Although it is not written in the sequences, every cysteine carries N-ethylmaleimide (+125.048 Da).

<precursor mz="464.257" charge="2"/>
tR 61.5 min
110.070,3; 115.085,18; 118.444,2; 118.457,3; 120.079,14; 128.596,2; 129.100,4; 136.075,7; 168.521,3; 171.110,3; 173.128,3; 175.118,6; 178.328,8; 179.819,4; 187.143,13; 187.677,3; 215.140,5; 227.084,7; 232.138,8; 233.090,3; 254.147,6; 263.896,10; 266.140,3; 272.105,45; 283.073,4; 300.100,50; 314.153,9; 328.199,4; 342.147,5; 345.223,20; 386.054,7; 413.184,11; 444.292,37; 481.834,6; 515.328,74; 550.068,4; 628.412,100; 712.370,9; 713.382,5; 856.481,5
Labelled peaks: 175.118 [y1 +R] | 232.138 [y2 +G] | 345.223 [y3 +L] | 444.292 [y4 +V] | 515.328 [y5 +A] | 628.412 [y6 +L] | 300.100 [b2 +AC] | 413.184 [b3 +L] | 328.199 [y3-NH3] | 272.105 [a2] | 314.153 [internal CL-CO] | 342.147 [internal CL]
Proposed peptides:
* ACLAVLGR: 0.99
Modifications: only the fixed ones
Chemical formula: C40H70N12O11S
Calculated mass: 926.5008 Da
Matched intensity: 69%
Observed mass: 926.499 Da

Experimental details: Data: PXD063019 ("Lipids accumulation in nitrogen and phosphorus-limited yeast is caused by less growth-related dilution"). Organisms in this study: Yarrowia lipolytica and Rhodotorula toruloides. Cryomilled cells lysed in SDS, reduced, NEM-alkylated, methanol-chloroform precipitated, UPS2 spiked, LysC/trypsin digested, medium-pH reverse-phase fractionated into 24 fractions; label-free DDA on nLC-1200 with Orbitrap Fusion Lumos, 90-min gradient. Digestion enzyme: trypsin. Precursor fragmentation: HCD.